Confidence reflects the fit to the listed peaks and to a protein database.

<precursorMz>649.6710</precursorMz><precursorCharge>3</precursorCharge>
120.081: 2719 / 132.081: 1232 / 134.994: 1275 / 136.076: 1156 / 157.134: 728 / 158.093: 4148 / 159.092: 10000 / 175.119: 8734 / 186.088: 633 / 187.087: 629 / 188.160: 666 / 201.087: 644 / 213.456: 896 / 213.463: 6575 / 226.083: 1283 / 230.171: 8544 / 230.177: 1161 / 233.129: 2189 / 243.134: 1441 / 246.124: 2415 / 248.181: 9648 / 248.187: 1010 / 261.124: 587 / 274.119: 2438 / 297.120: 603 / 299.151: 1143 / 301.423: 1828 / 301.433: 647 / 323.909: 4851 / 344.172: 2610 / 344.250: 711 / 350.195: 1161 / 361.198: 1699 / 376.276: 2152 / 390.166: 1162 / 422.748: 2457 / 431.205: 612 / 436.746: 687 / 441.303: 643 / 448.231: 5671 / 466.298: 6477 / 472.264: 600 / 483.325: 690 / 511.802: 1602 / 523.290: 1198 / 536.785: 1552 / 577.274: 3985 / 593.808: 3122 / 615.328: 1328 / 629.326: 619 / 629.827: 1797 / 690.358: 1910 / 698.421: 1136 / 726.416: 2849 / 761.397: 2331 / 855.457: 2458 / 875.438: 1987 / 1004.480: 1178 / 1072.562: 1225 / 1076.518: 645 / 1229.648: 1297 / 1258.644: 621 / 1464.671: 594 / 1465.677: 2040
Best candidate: (+229.16)-PRPYEAENAIESWR (prob. 99%)
Mods: a TMT 6/10/11-plex tag on the N-terminus
Formula: C84[13C]4H132N23[15N]O26
Theoretical neutral mass: 1945.9849 Da
Mass error: +3.2 ppm
Matched intensity: 61%
Cleavages seen: 10 of 13
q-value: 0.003
Organism: Mus musculus
Neutral mass: 1945.991 Da
Residues the ladder does not order: P1-R2, P3-E5
Labelled peaks: 136.076: Imm-Y, 158.093: y1-NH3, 159.092: Imm-W, 175.119: y1, 186.088: internal NA, 201.087: internal EA, 230.171: tag ion, 233.129: internal PY-CO, 243.134: internal IE, 246.124: internal SW-CO, 261.124: internal PY, 274.119: internal SW, 344.172: y2-NH3, 361.198: y2, 390.166: internal PYE, 431.205: y3-NH3, 436.746: b5++, 448.231: y3, 466.298: b2-NH3, 472.264: b6++, 483.325: b2, 536.785: b7++, 577.274: y4, 593.808: b8++, 629.326: b9++, 690.358: y5, 726.416: b4-NH3, 761.397: y6, 855.457: b5-NH3, 875.438: y7, 1004.480: y8, 1072.562: b7, 1464.671: y12

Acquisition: The sample material stems from Mus musculus. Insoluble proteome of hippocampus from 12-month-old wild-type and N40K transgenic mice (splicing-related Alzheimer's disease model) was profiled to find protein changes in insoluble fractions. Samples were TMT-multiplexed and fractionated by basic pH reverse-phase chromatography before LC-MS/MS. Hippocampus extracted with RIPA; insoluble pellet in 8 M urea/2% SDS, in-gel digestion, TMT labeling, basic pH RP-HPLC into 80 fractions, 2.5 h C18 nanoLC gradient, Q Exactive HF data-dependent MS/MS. The protease used was trypsin. Fragment spectra were generated by HCD and measured on Q Exactive HF.